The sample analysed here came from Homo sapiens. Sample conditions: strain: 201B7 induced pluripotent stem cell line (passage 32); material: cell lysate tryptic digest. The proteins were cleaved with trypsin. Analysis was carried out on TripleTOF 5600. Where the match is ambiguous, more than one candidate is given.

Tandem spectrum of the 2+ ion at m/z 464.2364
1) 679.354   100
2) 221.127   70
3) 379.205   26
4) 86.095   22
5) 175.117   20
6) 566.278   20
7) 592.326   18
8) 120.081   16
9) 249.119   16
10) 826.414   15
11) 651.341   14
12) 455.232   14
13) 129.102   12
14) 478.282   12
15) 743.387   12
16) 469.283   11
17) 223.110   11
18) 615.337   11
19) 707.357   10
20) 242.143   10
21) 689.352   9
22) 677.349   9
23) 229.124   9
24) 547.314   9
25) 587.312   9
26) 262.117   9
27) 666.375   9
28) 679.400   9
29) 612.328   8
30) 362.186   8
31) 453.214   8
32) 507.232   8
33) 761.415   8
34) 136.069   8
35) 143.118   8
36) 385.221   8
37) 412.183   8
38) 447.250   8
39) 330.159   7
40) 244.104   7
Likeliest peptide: TFSNVFGR, very strong
Molecular formula: C42H62N12O12 | Backbone bonds with an ion: 6 of 7 | Order not shown by the fragments: F6-G7
Explained peaks: 679.354 -> y6 | 221.127 -> a2 | 379.205 -> y3 | 175.117 -> y1 | 592.326 -> y5 | 120.081 -> imm(F) | 249.119 -> b2 | 826.414 -> y7 | 455.232 -> p-H2O^2+ | 478.282 -> y4 | 362.186 -> y3-NH3